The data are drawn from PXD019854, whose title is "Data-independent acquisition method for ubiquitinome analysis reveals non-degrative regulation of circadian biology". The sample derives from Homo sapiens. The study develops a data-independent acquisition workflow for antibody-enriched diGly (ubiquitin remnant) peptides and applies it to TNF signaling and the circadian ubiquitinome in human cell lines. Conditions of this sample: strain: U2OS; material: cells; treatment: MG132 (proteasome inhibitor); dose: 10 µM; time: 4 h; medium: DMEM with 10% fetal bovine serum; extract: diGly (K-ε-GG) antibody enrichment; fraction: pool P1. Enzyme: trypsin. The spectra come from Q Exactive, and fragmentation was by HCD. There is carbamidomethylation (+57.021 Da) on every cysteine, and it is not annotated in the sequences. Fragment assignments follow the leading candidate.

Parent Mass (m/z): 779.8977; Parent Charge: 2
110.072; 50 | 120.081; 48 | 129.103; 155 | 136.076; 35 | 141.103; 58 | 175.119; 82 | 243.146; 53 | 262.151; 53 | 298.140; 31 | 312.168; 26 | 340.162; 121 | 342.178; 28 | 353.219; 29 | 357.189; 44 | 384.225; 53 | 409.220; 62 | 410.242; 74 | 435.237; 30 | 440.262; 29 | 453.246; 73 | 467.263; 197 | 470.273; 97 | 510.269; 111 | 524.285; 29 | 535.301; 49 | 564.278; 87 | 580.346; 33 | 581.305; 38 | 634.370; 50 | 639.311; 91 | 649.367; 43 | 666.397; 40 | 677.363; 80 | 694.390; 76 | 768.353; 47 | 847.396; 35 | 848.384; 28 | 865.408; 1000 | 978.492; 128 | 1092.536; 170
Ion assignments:
175.119 → y1+
262.151 → y2+
409.220 → y3+
510.269 → y4+
639.311 → y5+
768.353 → y6+
865.408 → y7+
978.492 → y8+
1092.536 → y9+
467.263 → b3+
581.305 → b4+
694.390 → b5+
847.396 → y7-H2O+
848.384 → y7-NH3+
564.278 → b4-NH3+
677.363 → b5-NH3+
666.397 → a5+
357.189 → int. K[GG]N
470.273 → int. IK[GG]N
120.081 → immonium F
Top candidate: [Gln->pyro-Glu]-QIK[GG]NLPEETFSR (confidence 99%)
PTMs: cyclisation to pyroglutamate on the N-terminus and a diglycine remnant of ubiquitin on K3
Mass error: +1.4 ppm
Explained intensity: 71%
Organism: Homo sapiens
Residues whose order the peaks leave open: Q1-K3